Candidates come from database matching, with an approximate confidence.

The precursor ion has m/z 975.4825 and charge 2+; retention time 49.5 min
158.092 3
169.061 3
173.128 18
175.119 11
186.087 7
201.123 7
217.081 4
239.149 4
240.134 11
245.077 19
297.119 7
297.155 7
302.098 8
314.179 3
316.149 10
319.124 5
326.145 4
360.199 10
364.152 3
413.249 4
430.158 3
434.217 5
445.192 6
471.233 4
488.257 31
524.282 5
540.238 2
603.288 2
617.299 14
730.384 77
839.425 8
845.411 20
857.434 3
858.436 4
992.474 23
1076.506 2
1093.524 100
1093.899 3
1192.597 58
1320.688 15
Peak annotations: y1 +R (175.119) | y3 +GQ (360.199) | y4 +Q (488.257) | y5 +E (617.299) | y6 +I (730.384) | y7 +D (845.411) | y8 +F (992.474) | y9 +T (1093.524) | y10 +V (1192.597) | y11 +K (1320.688) | b2 +SL (201.123) | b3 +D (316.149) | b4 +E (445.192) | b8 (857.434) | y1-NH3 (158.092) | y4-NH3 (471.233) | y9-NH3 (1076.506) | b8-H2O (839.425) | a2 (173.128) | GQ internal (186.087) | DE-CO internal (217.081) | DE internal (245.077) | DEG internal (302.098) | GQK internal (314.179) | TFD internal (364.152) | GQKV internal (413.249) | DEGQ internal (430.158)
Suggested sequence: SLDEGQKVTFDIEQGQR
Conf.: 99%
Other candidates: none in contention
Molecular formula: C82H132N24O31 | Precursor mass error: +0.7 ppm | Share of listed intensity explained: 88% | Cleavages seen: 13 of 16

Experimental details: Source organism: Priestia megaterium NBRC 15308 = ATCC 14581. Enzymatic digestion was performed using trypsin. Acquired on Q Exactive.